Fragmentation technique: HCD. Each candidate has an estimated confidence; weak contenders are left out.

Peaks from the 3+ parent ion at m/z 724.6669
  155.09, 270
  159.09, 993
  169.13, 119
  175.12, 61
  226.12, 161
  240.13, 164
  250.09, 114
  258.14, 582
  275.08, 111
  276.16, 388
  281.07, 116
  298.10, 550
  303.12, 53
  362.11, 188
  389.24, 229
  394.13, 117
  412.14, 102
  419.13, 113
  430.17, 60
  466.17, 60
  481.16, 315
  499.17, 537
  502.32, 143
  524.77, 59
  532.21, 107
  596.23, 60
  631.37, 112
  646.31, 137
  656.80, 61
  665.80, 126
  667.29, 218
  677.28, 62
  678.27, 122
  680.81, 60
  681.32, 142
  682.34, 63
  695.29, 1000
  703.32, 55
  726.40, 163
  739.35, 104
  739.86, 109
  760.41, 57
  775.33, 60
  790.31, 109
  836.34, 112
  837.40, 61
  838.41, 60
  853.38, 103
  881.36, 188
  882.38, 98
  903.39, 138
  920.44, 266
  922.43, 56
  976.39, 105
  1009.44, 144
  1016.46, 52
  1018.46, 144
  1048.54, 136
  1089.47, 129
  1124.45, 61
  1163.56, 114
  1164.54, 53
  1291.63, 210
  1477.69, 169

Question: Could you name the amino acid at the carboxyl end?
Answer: Lysine [K].

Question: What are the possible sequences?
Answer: HC[Carbamidomethyl]NSPVWGADKC[Carbamidomethyl]EELLEK
Est. probability: 0.99

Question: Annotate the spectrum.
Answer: 276.16 -> y2 | 389.24 -> y3 | 502.32 -> y4 | 631.37 -> y5 | 760.41 -> y6 | 920.44 -> y7 | 1048.54 -> y8 | 524.77 -> y8^2+ | 1163.56 -> y9 | 1291.63 -> y11 | 646.31 -> y11^2+ | 1477.69 -> y12 | 739.35 -> y12^2+ | 298.10 -> b2 | 412.14 -> b3 | 499.17 -> b4 | 250.09 -> b4^2+ | 596.23 -> b5 | 695.29 -> b6 | 881.36 -> b7 | 1009.44 -> b9 | 1124.45 -> b10 | 258.14 -> y2-H2O | 394.13 -> b3-H2O | 481.16 -> b4-H2O | 677.28 -> b6-H2O | 678.27 -> b6-NH3 | 667.29 -> a6 | 853.38 -> a7 | 275.08 -> int C[Carbamidomethyl]N | 362.11 -> int C[Carbamidomethyl]NS | 419.13 -> int C[Carbamidomethyl]EE | 430.17 -> int WGAD | 159.09 -> Imm-W | 739.86 -> y12^2+ 13C

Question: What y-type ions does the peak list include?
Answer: y2, y3, y4, y5, y6, y7, y8, y9, y11 and y12.